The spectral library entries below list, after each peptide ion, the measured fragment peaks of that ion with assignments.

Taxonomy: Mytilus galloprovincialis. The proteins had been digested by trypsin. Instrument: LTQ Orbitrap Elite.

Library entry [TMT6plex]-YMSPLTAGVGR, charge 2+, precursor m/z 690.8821
110.071 Th / 4
112.087 Th / 3 immonium R-NH3
116.070 Th / 5
136.076 Th / 12 immonium Y
157.097 Th / 5
172.108 Th / 6
173.092 Th / 5
173.150 Th / 4
175.119 Th / 24 y1
183.149 Th / 7
185.092 Th / 5
186.153 Th / 6
188.160 Th / 8
211.145 Th / 5
215.114 Th / 16 y2-NH3
230.114 Th / 4 int TAG
230.170 Th / 74 whole tag
232.141 Th / 4 y2
251.248 Th / 73
253.254 Th / 42
255.249 Th / 32
255.262 Th / 100
257.197 Th / 4
259.262 Th / 32
294.182 Th / 11 int PLT-H2O
298.176 Th / 5 int SPL
301.187 Th / 5
312.193 Th / 9 int PLT
315.177 Th / 13
365.238 Th / 22 a1
371.204 Th / 3 y4-NH3
381.122 Th / 3
381.215 Th / 3
388.231 Th / 8 y4
393.234 Th / 28 b1
440.252 Th / 5 int PLTAG
459.269 Th / 8 y5
496.279 Th / 8 a2
524.274 Th / 18 b2
560.315 Th / 9 y6
583.312 Th / 11 a3
593.295 Th / 11 b3-H2O
611.306 Th / 49 b3
673.398 Th / 4 y7
749.345 Th / 3
770.453 Th / 25 y8
793.448 Th / 10 a5
821.445 Th / 18 b5
840.458 Th / 4 y9-NH3
857.486 Th / 17 y9
922.489 Th / 3 b6
988.522 Th / 26 y10
993.529 Th / 4 b7
1050.553 Th / 16 b8
1151.590 Th / 20
1174.097 Th / 3
1180.610 Th / 6
1205.599 Th / 7
1206.615 Th / 8
1208.619 Th / 6
1222.622 Th / 21
1223.625 Th / 25
1224.626 Th / 91
1226.632 Th / 31
Match probability: 99%